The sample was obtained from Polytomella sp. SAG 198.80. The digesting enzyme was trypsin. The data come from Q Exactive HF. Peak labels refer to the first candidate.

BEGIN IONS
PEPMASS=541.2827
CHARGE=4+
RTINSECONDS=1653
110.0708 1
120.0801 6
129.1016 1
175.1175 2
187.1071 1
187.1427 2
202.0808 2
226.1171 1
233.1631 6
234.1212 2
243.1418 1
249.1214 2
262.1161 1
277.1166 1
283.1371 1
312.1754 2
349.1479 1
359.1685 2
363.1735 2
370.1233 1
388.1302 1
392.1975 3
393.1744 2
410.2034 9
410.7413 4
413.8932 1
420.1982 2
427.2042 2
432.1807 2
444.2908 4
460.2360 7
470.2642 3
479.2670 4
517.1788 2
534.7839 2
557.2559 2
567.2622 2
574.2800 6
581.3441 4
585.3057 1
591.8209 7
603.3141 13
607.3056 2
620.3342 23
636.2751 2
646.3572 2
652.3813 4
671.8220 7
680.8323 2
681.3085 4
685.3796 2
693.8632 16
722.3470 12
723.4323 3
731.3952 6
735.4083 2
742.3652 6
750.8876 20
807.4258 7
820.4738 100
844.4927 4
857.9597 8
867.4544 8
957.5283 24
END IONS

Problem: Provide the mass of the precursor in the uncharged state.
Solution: The expression (m/z − 1.00728) × 4 evaluates to 2161.102 Da.

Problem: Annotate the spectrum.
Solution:
175.12: y1
444.29: y4
581.34: y5
652.38: y6
723.43: y7
820.47: y8
410.74: y8++
957.53: y9
479.27: y9++
591.82: y11++
620.33: y12++
413.89: y12+++
693.86: y13++
750.89: y14++
807.43: y15++
857.96: y16++
187.11: b2
671.82: b12++
534.78: y10-NH3++
742.37: y14-NH3++
283.14: b3-H2O
202.08: internal SN
226.12: internal PQ
234.12: internal NF-CO
249.12: internal FT
262.12: internal NF
349.15: internal SNF
363.17: internal PQH
420.20: internal GPQH
110.07: imm. H
120.08: imm. F

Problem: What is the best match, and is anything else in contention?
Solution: VSNFTINFGPQHPAAHGVLR - 99%

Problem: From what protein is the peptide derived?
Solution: NADH dehydrogenase subunit 7 (PPAR00522_LOCUS17331, A0A7S0VKR5, Polytomella parva), residues 74 to 93.

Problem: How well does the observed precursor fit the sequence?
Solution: Calc. m/z 541.2868, error -7.6 ppm.

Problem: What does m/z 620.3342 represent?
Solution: mz=620.3342; ion=y12++; description=the last 12 residues (GPQHPAAHGVLR), charge 2+